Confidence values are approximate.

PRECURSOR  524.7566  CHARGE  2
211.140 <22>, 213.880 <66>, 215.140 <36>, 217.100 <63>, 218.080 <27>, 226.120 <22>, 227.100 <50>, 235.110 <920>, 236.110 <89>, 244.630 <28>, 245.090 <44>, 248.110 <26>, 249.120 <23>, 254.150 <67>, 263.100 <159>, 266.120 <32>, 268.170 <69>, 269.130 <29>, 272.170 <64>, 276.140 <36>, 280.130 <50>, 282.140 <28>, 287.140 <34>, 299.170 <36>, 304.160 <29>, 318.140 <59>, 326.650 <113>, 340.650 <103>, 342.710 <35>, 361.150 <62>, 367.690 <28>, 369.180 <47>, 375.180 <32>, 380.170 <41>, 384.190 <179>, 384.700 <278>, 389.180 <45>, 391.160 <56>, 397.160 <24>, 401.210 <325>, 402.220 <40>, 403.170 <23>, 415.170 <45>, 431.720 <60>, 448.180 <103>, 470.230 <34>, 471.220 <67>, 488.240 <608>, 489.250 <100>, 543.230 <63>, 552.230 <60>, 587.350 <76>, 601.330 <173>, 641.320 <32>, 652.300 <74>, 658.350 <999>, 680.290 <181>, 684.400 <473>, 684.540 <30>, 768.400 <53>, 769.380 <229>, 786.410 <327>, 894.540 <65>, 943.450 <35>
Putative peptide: DFQGISPER [0.99]
PTMs: none; Calculated monoisotopic mass: 1047.4985 Da; Explained intensity: 65%; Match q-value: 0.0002; From protein: Dolichyl-diphosphooligosaccharide--protein glycosyltransferase subunit DAD1 (Dad1, P61805); Taxon: Rattus norvegicus; Measured neutral mass: 1047.499 Da; Residues whose order the peaks leave open: D1-F2, E8-R9
Peaks accounted for: 658.350 y6, 235.110 a2, 488.240 y4, 786.410 y7, 401.210 y3, 384.700 y7-H2O 2+, 769.380 y7-NH3, 384.190 y3-NH3, 601.330 y5, 263.100 b2, 448.180 b4, 236.110 y4-NH3 2+, 471.220 y4-NH3, 391.160 b3, 768.400 y7-H2O, 227.100 int PE, 245.090 b2-H2O, 299.170 int QGI, 470.230 y4-H2O, 287.140 y2-NH3, 641.320 y6-NH3, 304.160 y2, 244.630 y4 2+

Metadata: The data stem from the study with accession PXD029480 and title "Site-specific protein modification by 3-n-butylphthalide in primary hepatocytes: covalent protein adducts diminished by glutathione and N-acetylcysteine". Species of origin: Rattus norvegicus. The study compares the hepatotoxicity of 3-n-butylphthalide and its major metabolites in primary human and rat hepatocytes, and maps covalent protein adducts formed by the reactive metabolite 3-OH-NBP. It also tests whether glutathione or N-acetylcysteine reduces these adducts. The single deposited run appears to be a control sample from rat hepatocytes. Cleavage enzyme: trypsin. Spectra were acquired on Q Exactive HF-X.